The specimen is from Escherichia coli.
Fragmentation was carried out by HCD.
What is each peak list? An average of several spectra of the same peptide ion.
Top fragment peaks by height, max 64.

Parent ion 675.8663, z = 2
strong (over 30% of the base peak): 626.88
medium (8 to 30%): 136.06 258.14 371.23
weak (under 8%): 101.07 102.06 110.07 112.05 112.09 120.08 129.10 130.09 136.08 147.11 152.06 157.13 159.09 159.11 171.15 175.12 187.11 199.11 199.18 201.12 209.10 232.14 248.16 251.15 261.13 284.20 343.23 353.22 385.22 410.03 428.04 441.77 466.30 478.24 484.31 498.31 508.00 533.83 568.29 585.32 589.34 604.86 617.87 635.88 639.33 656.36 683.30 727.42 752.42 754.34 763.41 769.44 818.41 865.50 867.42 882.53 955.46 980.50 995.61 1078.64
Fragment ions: 175.12 y1 +R; 683.30 y6; 754.34 y7 +A; 867.42 y8 +L; 980.50 y9 +I; 187.11 b2 +SV; 258.14 b3 +A; 371.23 b4 +L; 484.31 b5 +I; 995.61 b11; 498.31 b11(2+); 585.32 y6-H3PO4; 656.36 y7-H3PO4; 769.44 y8-H3PO4; 385.22 y8-H3PO4(2+); 882.53 y9-H3PO4; 441.77 y9-H3PO4(2+); 533.83 y11-H3PO4(2+); 353.22 b4-H2O; 466.30 b5-H2O; 1078.64 b12-H3PO4; 159.11 a2; 343.23 a4; 626.88 prec-H3PO4(2+); 284.20 int(VAL); 112.09 imm. R-NH3
Peptide matches:
1. SVALILAGGRGT[Phospho]R (99%)
Mods: phosphorylation on T12
Elemental formula: C54H100N19O19P
Share of listed intensity explained: 66%
Bonds covered: 8 of 12
Protein match: Glucose-1-phosphate adenylyltransferase (glgC, P0A6V1)
Position in protein: 20-32
Protein's organism: Escherichia coli
Stretches of unproven order: S1-V2, G8-G11